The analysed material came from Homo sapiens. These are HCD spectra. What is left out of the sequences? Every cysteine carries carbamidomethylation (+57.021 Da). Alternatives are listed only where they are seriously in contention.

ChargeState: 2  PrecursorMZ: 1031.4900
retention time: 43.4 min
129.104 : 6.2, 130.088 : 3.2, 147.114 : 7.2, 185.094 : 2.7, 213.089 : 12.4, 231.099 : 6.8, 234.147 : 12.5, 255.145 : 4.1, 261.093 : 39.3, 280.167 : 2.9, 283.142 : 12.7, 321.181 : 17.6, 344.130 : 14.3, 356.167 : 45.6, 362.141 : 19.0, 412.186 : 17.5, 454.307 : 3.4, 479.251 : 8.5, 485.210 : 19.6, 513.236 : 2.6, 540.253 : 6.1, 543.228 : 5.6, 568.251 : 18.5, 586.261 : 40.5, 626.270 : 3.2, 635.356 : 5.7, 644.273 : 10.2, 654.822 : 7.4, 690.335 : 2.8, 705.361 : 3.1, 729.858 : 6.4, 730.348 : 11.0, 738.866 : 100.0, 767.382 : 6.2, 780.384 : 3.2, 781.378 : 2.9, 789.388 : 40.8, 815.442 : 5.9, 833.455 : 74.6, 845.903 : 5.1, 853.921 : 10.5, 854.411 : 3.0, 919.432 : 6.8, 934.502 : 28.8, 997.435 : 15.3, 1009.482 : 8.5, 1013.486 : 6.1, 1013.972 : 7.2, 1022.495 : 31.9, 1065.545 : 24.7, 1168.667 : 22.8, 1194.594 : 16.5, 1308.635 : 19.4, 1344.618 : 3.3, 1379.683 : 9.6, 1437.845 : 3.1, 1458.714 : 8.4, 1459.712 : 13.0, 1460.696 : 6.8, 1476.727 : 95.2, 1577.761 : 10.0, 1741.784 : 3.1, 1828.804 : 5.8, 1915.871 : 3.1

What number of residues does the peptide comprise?
Its length is 18 residues.

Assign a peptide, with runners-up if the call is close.
[Gln->pyro-Glu]-QLMETPANEMTPTRFAEI
Certainty: confident

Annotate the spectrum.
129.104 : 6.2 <n/a>, 130.088 : 3.2 <n/a>, 147.114 : 7.2 <n/a>, 185.094 : 2.7 <n/a>, 213.089 : 12.4 <int. ET-18>, 231.099 : 6.8 <int. ET>, 234.147 : 12.5 <n/a>, 255.145 : 4.1 <n/a>, 261.093 : 39.3 <int. ME>, 280.167 : 2.9 <n/a>, 283.142 : 12.7 <int. PAN>, 321.181 : 17.6 <n/a>, 344.130 : 14.3 <int. MET-18>, 356.167 : 45.6 <b3>, 362.141 : 19.0 <int. MET>, 412.186 : 17.5 <int. PANE>, 454.307 : 3.4 <n/a>, 479.251 : 8.5 <y4>, 485.210 : 19.6 <b4>, 513.236 : 2.6 <n/a>, 540.253 : 6.1 <n/a>, 543.228 : 5.6 <int. PANEM>, 568.251 : 18.5 <b5-18>, 586.261 : 40.5 <b5>, 626.270 : 3.2 <n/a>, 635.356 : 5.7 <y5>, 644.273 : 10.2 <int. PANEMT>, 654.822 : 7.4 <y11^2>, 690.335 : 2.8 <y12^2>, 705.361 : 3.1 <n/a>, 729.858 : 6.4 <y13-18^2>, 730.348 : 11.0 <y13-17^2>, 738.866 : 100.0 <y13^2>, 767.382 : 6.2 <n/a>, 780.384 : 3.2 <y14-18^2>, 781.378 : 2.9 <n/a>, 789.388 : 40.8 <y14^2>, 815.442 : 5.9 <y7-18>, 833.455 : 74.6 <y7>, 845.903 : 5.1 <n/a>, 853.921 : 10.5 <y15^2>, 854.411 : 3.0 <n/a>, 919.432 : 6.8 <y16^2>, 934.502 : 28.8 <y8>, 997.435 : 15.3 <b9>, 1009.482 : 8.5 <n/a>, 1013.486 : 6.1 <n/a>, 1013.972 : 7.2 <n/a>, 1022.495 : 31.9 <parent-18^2>, 1065.545 : 24.7 <y9>, 1168.667 : 22.8 <n/a>, 1194.594 : 16.5 <y10>, 1308.635 : 19.4 <y11>, 1344.618 : 3.3 <n/a>, 1379.683 : 9.6 <y12>, 1437.845 : 3.1 <n/a>, 1458.714 : 8.4 <y13-18>, 1459.712 : 13.0 <y13-17>, 1460.696 : 6.8 <n/a>, 1476.727 : 95.2 <y13>, 1577.761 : 10.0 <y14>, 1741.784 : 3.1 <n/a>, 1828.804 : 5.8 <n/a>, 1915.871 : 3.1 <n/a>

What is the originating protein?
Cytosol aminopeptidase (LAP3, P28838), residues 201 to 218.

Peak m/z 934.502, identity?
m/z 934.502: y8, the last 8 residues (TPTRFAEI), charge 1+.